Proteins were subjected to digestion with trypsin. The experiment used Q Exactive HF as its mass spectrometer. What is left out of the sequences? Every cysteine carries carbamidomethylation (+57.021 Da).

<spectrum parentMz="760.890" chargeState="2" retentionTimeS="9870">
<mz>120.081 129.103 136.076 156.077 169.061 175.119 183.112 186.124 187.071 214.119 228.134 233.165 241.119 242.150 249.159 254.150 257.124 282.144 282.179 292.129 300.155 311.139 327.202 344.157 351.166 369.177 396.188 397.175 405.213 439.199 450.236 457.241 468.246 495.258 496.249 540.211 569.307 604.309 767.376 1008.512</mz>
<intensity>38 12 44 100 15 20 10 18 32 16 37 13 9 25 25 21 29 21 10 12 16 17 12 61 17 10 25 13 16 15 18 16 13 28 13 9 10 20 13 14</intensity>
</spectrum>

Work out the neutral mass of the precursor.
Neutral mass: 1519.765 Da; formula: (m/z − 1.00728) × 2.

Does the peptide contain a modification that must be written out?
No modifications to list.

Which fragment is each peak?
120.081 (imm. F); 136.076 (imm. Y); 156.077 (y1); 169.061 (b2-H2O); 186.124 (int NV-CO); 187.071 (b2); 214.119 (int NV); 228.134 (int LN); 242.150 (int LQ); 257.124 (y2); 282.144 (b3-H2O); 292.129 (int QY); 300.155 (b3); 311.139 (int YF); 327.202 (int LNV); 344.157 (y3); 396.188 (b4-H2O); 397.175 (b4-NH3); 405.213 (int LQY); 439.199 (int QYF); 457.241 (y4); 495.258 (b5-H2O); 604.309 (y5); 767.376 (y6); 1008.512 (y8)

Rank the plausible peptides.
1) EGLNVLQYFISTH - 99%

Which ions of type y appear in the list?
y1, y2, y3, y4, y5, y6 and y8.

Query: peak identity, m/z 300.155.
You are looking at b3 at m/z 300.155, which corresponds to the first 3 residues (EGL), charge 1+.

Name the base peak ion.
The annotation at m/z 156.077 is y1, which stands for the last residue (H), charge 1+.